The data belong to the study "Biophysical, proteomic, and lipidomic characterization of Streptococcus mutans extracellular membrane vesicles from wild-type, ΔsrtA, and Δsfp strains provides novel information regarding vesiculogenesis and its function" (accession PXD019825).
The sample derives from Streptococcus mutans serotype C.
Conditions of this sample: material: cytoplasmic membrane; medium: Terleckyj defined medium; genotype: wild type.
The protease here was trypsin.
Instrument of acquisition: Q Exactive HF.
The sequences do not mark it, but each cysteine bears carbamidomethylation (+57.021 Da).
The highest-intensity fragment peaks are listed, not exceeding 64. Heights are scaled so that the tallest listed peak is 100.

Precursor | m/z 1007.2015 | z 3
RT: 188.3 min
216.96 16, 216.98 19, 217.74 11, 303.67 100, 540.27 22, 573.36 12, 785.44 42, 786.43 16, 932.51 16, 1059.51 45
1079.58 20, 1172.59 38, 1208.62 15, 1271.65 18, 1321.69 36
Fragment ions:
* 540.27 = int. PDIVD
* 573.36 = y5+
* 785.44 = y7+
* 932.51 = y8+
* 1059.51 = b9+
* 1079.58 = y9+
* 1172.59 = b10+
* 1208.62 = y10+
* 1271.65 = b11+
* 1321.69 = y11+
Proposed peptides: {"RFEPTELGEIVNSLIIEFFPDIVDVK": "90%"}
PTMs: none; Monoisotopic mass: 3018.5954 Da; Precursor error: -4.2 ppm; Explained intensity: 62%; Source protein: DNA topoisomerase 1 (topA, A0AAX1K4Q7); Protein positions: 510-535; Organism: Streptococcus mutans; Precursor neutral mass: 3018.583 Da; Residues the ladder does not order: R1-E9, N12-I15, P20-D21, I22-K26